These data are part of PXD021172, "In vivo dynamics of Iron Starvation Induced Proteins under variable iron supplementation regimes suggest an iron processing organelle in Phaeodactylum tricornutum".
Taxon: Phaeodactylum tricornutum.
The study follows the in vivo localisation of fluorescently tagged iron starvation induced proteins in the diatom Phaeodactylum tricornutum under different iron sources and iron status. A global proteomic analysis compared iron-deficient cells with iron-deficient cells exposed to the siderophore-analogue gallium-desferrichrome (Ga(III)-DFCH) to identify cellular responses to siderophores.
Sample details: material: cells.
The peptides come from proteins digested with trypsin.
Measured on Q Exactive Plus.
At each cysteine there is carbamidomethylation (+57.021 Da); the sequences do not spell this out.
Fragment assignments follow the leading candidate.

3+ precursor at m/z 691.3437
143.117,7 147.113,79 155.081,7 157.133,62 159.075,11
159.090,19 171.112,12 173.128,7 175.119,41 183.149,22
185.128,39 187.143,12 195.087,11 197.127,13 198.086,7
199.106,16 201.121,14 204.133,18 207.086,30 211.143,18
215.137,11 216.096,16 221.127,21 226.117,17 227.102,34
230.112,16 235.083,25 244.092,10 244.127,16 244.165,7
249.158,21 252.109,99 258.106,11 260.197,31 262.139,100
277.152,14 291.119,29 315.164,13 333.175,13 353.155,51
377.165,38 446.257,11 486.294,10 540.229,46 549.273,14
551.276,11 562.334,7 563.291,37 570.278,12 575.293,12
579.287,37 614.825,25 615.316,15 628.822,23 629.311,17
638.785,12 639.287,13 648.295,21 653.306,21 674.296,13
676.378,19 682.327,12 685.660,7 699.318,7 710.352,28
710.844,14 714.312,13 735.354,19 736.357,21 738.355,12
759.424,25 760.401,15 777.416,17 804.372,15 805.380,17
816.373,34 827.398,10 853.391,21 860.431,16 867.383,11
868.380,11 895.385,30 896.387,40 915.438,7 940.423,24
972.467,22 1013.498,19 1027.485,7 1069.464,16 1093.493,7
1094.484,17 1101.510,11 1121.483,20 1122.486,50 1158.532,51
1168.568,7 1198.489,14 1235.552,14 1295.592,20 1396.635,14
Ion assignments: y2 262.139, b2 252.109, y1 147.113, y10 1158.532, b3 353.155, y4 540.229, y3 377.165, b11 2+ 579.287, b5 563.291, y6 816.373, b13 2+ 710.352, b2-NH3 235.083, b7-H2O 759.424, b12 2+ 628.822, PI-CO internal 183.149, y8 972.467, y5 653.306, y11 2+ 648.295, YL-CO internal 249.158, y11 1295.592, b6 676.378, PI internal 211.143, b7 777.416, y15 2+ 860.431, NT internal 216.096, TP internal 199.106, y2-H2O 244.127, b7-NH3 760.401, YL internal 277.152, y12 1396.635, IT-H2O internal 197.127, y11-H2O 2+ 639.287, b11-H2O 2+ 570.278, TP-CO internal 171.112, IT-CO internal 187.143, HG internal 195.087, y9 1101.510, IT internal 215.137, GEG internal 244.092, PIITH internal 562.334, y7 915.438, NT-H2O internal 198.086, precursor-NH3 3+ 685.660
What it could be:
- HNTPIITHGEGVYLYDDK - 99%
Modifications: none; Bond coverage: 15 of 17; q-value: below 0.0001; Organism: Phaeodactylum tricornutum